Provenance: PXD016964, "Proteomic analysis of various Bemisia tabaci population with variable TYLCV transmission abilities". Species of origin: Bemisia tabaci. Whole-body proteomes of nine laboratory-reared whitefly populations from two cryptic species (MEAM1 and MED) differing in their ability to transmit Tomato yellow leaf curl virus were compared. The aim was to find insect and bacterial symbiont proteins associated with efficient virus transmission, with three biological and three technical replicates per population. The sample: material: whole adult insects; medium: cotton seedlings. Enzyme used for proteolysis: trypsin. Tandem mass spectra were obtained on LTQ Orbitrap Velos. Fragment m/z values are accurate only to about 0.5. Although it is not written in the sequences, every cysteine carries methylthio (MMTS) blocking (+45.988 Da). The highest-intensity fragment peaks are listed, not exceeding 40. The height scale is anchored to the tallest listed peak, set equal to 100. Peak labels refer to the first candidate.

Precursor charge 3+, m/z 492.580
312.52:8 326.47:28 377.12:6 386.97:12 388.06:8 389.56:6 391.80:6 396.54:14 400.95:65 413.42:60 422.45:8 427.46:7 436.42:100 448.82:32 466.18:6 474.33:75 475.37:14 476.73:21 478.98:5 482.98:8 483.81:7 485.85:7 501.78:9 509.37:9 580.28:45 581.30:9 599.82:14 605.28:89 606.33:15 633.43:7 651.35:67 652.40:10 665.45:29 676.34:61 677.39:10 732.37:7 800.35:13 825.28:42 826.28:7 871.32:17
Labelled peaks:
m/z 377.12: y(3)+
m/z 474.33: y(4)+
m/z 605.28: y(5)+
m/z 676.34: y(6)+
m/z 825.28: y(7)+
m/z 413.42: y(7)++
m/z 448.82: y(8)++
m/z 509.37: b(5)+
m/z 580.28: b(6)+
m/z 651.35: b(7)+
m/z 326.47: b(7)++
m/z 800.35: b(8)+
m/z 400.95: b(8)++
m/z 871.32: b(9)+
m/z 436.42: b(9)++
m/z 501.78: b(10)++
m/z 599.82: b(12)++
m/z 665.45: b(13)++
m/z 633.43: b(7)-H2O+
m/z 391.80: b(8)-H2O++
m/z 475.37: y(4)+ isotope
m/z 581.30: b(6)+ isotope
m/z 606.33: y(5)+ isotope
m/z 652.40: b(7)+ isotope
m/z 677.39: y(6)+ isotope
m/z 826.28: y(7)+ isotope
First choice: SPKPVAACAMPVMK (firm)
Modifications: only the fixed ones
Explained intensity: 87%
Backbone bonds with an ion: 9 of 13
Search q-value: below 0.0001
Residues whose order the peaks leave open: S1-V5